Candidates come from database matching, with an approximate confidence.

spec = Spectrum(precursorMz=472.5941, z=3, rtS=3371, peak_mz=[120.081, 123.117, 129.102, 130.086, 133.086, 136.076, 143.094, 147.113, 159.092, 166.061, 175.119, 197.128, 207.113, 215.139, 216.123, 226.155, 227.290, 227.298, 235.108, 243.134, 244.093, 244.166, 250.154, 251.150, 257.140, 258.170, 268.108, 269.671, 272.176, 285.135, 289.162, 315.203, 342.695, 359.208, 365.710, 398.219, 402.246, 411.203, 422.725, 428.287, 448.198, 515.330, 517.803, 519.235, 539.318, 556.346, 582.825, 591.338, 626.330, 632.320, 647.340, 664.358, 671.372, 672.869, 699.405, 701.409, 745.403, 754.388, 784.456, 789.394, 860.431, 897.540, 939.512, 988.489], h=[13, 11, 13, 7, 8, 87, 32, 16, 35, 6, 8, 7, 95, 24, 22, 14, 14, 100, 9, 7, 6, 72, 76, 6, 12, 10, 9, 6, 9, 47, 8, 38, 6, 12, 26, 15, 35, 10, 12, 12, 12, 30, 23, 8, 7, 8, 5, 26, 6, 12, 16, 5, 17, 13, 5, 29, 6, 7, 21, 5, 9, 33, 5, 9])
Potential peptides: {"AYFHLLN[Deamidated]QIAPK": 0.99}
PTMs: deamidation on N7 | Error: -0.3 ppm | Intensity explained: 54% | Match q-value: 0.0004 | Measured neutral mass: 1414.760 Da
Assigned peaks:
mz,ion
120.081,F immonium
129.102,y1-H2O
130.086,y1-NH3
136.076,Y immonium
147.113,y1
207.113,a2
226.155,y2-H2O
235.108,b2
244.093,internal-N[Deamidated]Q
244.166,y2
251.150,internal-HL
257.140,internal-FH-CO
285.135,internal-FH
315.203,y3
398.219,internal-FHL
428.287,y4
448.198,internal-YFH
517.803,y9++
519.235,b4
539.318,y5-NH3
556.346,y5
582.825,y10-NH3++
591.338,y10++
626.330,b11-H2O++
632.320,b5
664.358,y11-NH3++
671.372,y6
672.869,y11++
745.403,b6
784.456,y7
860.431,b7
897.540,y8
988.489,b8

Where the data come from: The biological source of the sample is Homo sapiens. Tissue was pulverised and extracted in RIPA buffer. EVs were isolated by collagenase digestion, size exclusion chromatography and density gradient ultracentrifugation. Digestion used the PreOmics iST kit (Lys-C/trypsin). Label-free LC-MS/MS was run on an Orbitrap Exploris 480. The proteins were cleaved with trypsin. Spectra were recorded on Orbitrap Exploris 480 using HCD fragmentation.